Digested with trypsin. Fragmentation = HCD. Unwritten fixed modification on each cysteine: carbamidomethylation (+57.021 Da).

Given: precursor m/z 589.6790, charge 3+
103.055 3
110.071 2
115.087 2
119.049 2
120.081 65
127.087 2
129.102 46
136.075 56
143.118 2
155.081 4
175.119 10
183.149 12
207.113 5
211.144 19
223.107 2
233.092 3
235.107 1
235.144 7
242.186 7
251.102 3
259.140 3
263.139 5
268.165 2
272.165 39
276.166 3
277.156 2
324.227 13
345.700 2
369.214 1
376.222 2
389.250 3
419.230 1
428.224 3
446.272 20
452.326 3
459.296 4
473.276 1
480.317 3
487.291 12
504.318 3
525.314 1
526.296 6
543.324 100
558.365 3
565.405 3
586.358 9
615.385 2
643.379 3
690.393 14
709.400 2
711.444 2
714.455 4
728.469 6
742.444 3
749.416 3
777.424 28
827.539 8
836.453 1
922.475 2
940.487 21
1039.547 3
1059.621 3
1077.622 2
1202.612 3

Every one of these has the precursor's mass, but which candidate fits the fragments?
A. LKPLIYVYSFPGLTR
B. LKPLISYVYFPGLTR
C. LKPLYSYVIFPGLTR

The peptide is LKPLIYVYSFPGLTR (A).

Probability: 99%
Peak assignments:
* 175.119 = y1+
* 276.166 = y2+
* 389.250 = y3+
* 446.272 = y4+
* 543.324 = y5+
* 272.165 = y5++
* 690.393 = y6+
* 345.700 = y6++
* 777.424 = y7+
* 940.487 = y8+
* 1039.547 = y9+
* 1202.612 = y10+
* 242.186 = b2+
* 452.326 = b4+
* 565.405 = b5+
* 728.469 = b6+
* 827.539 = b7+
* 1077.622 = b9+
* 259.140 = y2-NH3+
* 525.314 = y5-H2O+
* 526.296 = y5-NH3+
* 922.475 = y8-H2O+
* 711.444 = b6-NH3+
* 487.291 = b8-NH3++
* 1059.621 = b9-H2O+
* 127.087 = int(PG-CO)
* 155.081 = int(PG)
* 183.149 = int(PL-CO)
* 207.113 = int(SF-CO)
* 211.144 = int(PL)
* 223.107 = int(YS-CO)
* 233.092 = int(YS-H2O)
* 235.107 = int(SF)
* 235.144 = int(YV-CO)
* 251.102 = int(YS)
* 263.139 = int(YV)
* 268.165 = int(PGL)
* 277.156 = int(IY)
* 324.227 = int(PLI)
* 369.214 = int(PGLT)
* 376.222 = int(IYV)
* 586.358 = int(PLIYV)
* 749.416 = int(PLIYVY)
* 120.081 = Imm-F
* 136.075 = Imm-Y